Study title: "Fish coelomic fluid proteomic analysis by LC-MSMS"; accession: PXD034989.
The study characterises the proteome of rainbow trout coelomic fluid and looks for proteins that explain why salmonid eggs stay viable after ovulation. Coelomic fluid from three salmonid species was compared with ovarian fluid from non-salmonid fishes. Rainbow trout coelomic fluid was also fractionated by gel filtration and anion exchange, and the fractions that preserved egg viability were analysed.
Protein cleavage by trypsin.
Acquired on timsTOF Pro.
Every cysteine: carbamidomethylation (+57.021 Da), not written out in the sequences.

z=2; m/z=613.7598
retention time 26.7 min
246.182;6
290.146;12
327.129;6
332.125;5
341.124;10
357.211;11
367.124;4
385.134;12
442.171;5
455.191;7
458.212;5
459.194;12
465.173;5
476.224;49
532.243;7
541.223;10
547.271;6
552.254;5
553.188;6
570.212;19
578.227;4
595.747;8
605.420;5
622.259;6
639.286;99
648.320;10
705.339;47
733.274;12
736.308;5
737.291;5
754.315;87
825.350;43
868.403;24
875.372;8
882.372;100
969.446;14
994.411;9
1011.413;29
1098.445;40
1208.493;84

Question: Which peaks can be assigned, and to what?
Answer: 290.146 = y2 +DR, 476.224 = y3 +W, 639.286 = y4 +Y, 754.315 = y5 +D, 825.350 = y6 +A, 882.372 = y7 +G, 1011.413 = y8 +E, 1098.445 = y9 +S, 458.212 = y3-H2O, 459.194 = y3-NH3, 622.259 = y4-NH3, 736.308 = y5-H2O, 737.291 = y5-NH3, 327.129 = b3-H2O, 385.134 = b4-NH3, 455.191 = b5-H2O, 570.212 = b6-H2O, 733.274 = b7-H2O, 465.173 = int DYW

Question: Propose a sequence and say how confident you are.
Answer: QSEGADYWDR
Certainty: 99%
Other possibilities: none found

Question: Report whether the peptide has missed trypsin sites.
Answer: The peptide contains none.

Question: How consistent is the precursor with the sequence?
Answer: The error is +4.1 ppm, given a calculated m/z of 613.7573.